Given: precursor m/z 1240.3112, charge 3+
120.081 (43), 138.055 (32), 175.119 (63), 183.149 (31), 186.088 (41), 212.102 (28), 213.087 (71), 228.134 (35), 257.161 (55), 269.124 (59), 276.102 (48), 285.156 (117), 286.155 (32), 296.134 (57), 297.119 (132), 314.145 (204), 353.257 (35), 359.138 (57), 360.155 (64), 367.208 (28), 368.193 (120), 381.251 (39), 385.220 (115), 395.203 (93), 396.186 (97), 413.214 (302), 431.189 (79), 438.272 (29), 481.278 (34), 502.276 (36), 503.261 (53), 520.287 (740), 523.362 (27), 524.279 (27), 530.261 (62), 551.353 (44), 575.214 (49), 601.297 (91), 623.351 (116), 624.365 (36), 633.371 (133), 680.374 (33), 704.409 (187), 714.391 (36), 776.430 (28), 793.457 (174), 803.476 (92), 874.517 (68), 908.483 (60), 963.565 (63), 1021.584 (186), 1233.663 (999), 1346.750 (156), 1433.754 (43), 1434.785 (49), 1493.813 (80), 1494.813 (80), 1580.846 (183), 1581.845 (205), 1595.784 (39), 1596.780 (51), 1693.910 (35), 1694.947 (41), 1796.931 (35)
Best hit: QGGAVPIGIGIGNADISEM(+15.99)QTISFIPDFAVAIPTFR, probability 99%
Chemical formula: C168H264N42O51S; Matched intensity: 83%; Bond coverage: 18 of 35; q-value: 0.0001; Protein match: Collagen alpha-3(VI) chain (Col6a3, E9PWQ3); Order not fixed by the main ion series: Q1-G2, G3-A4, P6-I7, G10-I11, G12-I22, P26-D27, P33-F35
Ion assignments: 175.119 (y1), 520.287 (y4), 633.371 (y5), 704.409 (y6), 803.476 (y7), 874.517 (y8), 1021.584 (y9), 1233.663 (y11), 1346.750 (y12), 1493.813 (y13), 1580.846 (y14), 186.088 (b2), 314.145 (b4), 413.214 (b5), 623.351 (b7), 680.374 (b8), 793.457 (b9), 963.565 (b11), 502.276 (y4-H2O), 503.261 (y4-NH3), 296.134 (b4-H2O), 297.119 (b4-NH3), 395.203 (b5-H2O), 396.186 (b5-NH3), 776.430 (b9-NH3), 385.220 (a5), 213.087 (int PD), 228.134 (int GAV), 276.102 (int M(+15.99)Q), 285.156 (int IGN), 360.155 (int PDF), 381.251 (int AVPI), 438.272 (int PIGIG), 530.261 (int PDFAV), 551.353 (int PIGIGI), 601.297 (int PDFAVA), 120.081 (immonium F), 1494.813 (y13 13C), 1581.845 (y14 13C)

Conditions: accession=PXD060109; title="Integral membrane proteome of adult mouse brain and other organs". Origin (species): Mus musculus. Conditions of this sample: genotype: wild type; material: bladder; extract: integral membrane fraction (carbonate-extracted); time: adult. The peptides come from proteins digested with trypsin.